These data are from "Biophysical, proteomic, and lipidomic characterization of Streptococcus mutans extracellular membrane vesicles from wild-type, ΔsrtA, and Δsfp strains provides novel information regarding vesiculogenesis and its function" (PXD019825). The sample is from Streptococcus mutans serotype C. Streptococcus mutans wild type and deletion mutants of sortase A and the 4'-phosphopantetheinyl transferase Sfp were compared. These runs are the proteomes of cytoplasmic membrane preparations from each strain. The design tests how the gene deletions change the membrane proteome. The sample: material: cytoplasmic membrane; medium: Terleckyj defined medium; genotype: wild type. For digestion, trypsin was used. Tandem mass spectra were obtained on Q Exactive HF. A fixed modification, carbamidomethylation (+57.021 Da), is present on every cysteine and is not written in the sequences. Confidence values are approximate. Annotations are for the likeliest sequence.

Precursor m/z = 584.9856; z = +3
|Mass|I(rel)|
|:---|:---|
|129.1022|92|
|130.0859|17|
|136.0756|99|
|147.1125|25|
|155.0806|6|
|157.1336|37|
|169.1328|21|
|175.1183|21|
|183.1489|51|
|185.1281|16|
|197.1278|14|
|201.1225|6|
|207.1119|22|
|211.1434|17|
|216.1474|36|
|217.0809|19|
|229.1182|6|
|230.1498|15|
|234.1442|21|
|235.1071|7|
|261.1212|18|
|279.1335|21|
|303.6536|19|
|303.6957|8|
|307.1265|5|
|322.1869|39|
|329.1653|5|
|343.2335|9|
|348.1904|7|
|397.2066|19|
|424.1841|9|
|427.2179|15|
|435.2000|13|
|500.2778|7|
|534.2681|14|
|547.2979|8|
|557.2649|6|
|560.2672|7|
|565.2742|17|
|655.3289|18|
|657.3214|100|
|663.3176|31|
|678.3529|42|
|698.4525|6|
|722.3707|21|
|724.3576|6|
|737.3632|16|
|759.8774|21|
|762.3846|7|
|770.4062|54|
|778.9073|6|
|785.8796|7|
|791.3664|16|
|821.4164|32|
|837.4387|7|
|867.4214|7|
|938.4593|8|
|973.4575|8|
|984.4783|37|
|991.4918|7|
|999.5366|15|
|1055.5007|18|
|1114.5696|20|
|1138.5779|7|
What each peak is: y1 147.1125 | y2 234.1442 | y3 397.2066 | y4 560.2672 | y5 657.3214 | y5^2 329.1653 | y6 770.4062 | y8^2 500.2778 | y9 1114.5696 | y12^2 722.3707 | y13^2 778.9073 | b2 197.1278 | y1-H2O 129.1022 | y1-NH3 130.0859 | b8-H2O 837.4387 | a2 169.1328 | int. TKL 343.2335 | int. PYY 424.1841 | int. PLSE 427.2179 | int. PLSEID 655.3289 | imm. Y 136.0756
Candidate: VPLSEIDTKLPYYSK 0.99
PTMs: none
Backbone bonds with an ion: 10 of 14
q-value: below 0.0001
Protein's organism: Streptococcus mutans
Observed mass: 1751.935 Da